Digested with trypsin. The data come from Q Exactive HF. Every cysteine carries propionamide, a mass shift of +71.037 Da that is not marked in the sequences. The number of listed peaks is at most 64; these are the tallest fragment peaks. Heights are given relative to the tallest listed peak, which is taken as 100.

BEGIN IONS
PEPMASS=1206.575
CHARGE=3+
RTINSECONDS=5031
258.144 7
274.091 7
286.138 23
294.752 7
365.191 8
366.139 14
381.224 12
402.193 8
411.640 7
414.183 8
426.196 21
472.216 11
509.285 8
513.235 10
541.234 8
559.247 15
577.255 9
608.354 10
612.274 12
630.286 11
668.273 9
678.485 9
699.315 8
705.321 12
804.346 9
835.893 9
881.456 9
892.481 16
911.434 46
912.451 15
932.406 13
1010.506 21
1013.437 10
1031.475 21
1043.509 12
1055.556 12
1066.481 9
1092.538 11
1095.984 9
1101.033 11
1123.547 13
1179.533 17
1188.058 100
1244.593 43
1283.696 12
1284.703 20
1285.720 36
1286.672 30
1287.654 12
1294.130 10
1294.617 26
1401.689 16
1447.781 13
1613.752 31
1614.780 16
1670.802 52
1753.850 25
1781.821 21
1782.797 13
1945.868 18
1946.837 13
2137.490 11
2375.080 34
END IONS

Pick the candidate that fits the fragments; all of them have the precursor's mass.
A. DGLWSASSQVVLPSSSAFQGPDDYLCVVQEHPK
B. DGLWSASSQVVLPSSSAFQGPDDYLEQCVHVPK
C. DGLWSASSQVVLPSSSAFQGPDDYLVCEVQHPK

C

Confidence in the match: very high, 99%
What each peak is:
1188.058  y21++
1670.802  y14+
911.434  y7+
1244.593  y22++
2375.080  y21+
1613.752  y13+
1286.672  y10+
286.138  b3+
1031.475  b10+
1010.506  y8+
1781.821  y15-NH3+
1179.533  y21-NH3++
1401.689  y11+
559.247  b5+
932.406  b9+
612.274  b6-H2O+
381.224  y3+
1043.509  y18-H2O++
472.216  b4+
630.286  b6+
608.354  y5+
1294.130  y23++
835.893  y14++
577.255  internal-PSSSAF
804.346  b8+
699.315  b7-H2O+
541.234  b5-H2O+
509.285  y4+
365.191  internal-VQH
258.144  a3+